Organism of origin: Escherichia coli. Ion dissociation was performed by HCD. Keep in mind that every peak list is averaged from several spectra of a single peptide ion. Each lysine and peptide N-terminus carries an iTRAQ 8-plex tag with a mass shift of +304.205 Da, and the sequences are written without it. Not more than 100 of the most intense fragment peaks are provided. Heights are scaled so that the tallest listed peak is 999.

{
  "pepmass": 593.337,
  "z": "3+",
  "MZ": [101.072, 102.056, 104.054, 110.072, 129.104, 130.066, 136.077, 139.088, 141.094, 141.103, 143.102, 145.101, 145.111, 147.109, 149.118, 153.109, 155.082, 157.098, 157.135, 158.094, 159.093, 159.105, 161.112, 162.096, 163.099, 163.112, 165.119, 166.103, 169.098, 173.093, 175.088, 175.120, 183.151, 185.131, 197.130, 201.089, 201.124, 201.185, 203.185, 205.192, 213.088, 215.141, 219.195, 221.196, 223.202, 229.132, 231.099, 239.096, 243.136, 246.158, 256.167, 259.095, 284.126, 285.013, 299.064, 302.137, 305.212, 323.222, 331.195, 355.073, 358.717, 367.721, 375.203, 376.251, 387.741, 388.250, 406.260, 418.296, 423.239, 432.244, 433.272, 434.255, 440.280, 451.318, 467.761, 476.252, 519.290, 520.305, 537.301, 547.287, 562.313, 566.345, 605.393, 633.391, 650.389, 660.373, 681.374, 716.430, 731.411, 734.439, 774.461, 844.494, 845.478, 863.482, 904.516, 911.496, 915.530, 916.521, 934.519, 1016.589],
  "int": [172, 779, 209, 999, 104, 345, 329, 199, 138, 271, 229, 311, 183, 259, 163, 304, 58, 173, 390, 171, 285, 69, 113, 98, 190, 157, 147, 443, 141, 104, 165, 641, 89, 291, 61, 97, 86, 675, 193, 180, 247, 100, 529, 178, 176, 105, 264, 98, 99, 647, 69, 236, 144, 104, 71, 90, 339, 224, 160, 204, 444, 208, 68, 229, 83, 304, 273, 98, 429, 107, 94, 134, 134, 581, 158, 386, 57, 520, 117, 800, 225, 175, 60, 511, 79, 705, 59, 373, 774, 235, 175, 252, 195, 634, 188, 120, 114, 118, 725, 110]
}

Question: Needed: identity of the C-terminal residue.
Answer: That is arginine (R).

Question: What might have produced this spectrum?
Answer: TGGLTEALALATEAR, 99%

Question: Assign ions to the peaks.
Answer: 175.120 = y1, 246.158 = y2, 375.203 = y3, 476.252 = y4, 547.287 = y5, 660.373 = y6, 731.411 = y7, 844.494 = y8, 915.530 = y9, 406.260 = b1, 520.305 = b3, 633.391 = b4, 734.439 = b5, 863.482 = b6, 934.519 = b7, 158.094 = y1-NH3, 229.132 = y2-NH3, 716.430 = b5-H2O, 845.478 = b6-H2O, 605.393 = a4, 256.167 = internal ALA, 284.126 = internal TEA-H2O, 302.137 = internal TEA, 102.056 = imm(E), 305.212 = whole tag, 916.521 = y9 M+1

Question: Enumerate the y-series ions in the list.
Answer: y1, y2, y3, y4, y5, y6, y7, y8 and y9.